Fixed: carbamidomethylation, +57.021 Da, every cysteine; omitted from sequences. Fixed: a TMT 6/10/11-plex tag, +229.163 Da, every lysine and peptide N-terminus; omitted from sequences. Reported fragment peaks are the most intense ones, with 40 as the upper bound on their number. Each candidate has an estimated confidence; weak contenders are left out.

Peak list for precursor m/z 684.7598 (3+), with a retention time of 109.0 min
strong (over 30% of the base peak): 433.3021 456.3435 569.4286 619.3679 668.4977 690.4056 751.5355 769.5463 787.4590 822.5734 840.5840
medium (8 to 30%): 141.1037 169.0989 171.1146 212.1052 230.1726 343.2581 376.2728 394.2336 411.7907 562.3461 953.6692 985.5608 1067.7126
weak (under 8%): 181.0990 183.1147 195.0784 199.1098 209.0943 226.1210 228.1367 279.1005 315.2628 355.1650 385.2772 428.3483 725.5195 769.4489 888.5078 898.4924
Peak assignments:
y6: 787.4590
b3: 569.4286
b4: 668.4977
b6: 840.5840
y4: 619.3679
b5: 769.5463
b2: 456.3435
y2: 433.3021
b5-18: 751.5355
y5: 690.4056
b6-18: 822.5734
tag ion: 230.1726
b1: 343.2581
y6^2: 394.2336
b7: 953.6692
y8: 985.5608
PT-28 internal: 171.1146
b8: 1067.7126
PA-28 internal: 141.1037
y3: 562.3461
PA internal: 169.0989
NP internal: 212.1052
PT internal: 199.1098
a1: 315.2628
PT-18 internal: 181.0990
y7: 888.5078
PAG internal: 226.1210
IN internal: 228.1367
y6-18: 769.4489
a2: 428.3483
PAGE internal: 355.1650
Interpretation: LILVTAINPTPAGEGK [secure, 99%]
Calculated mass: 2051.2396 Da; Precursor mass error: +8.7 ppm; Matched intensity: 92%; Backbone bonds with an ion: 14 of 15; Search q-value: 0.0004; Neutral mass: 2051.258 Da; Order not shown by the fragments: G15-K16

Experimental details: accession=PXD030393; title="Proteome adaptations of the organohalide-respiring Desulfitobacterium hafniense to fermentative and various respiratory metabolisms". The analysed material came from Desulfitobacterium hafniense DCB-2. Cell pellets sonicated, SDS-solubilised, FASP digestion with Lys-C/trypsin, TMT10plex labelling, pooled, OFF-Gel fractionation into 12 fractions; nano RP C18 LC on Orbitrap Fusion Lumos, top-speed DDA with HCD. Sample details: strain: DCB-2; material: cells; extract: OFF-Gel peptide fraction; fraction: 06. Peptides were produced with trypsin as the protease. For these measurements the instrument was Orbitrap Fusion Lumos and fragmentation was done by HCD.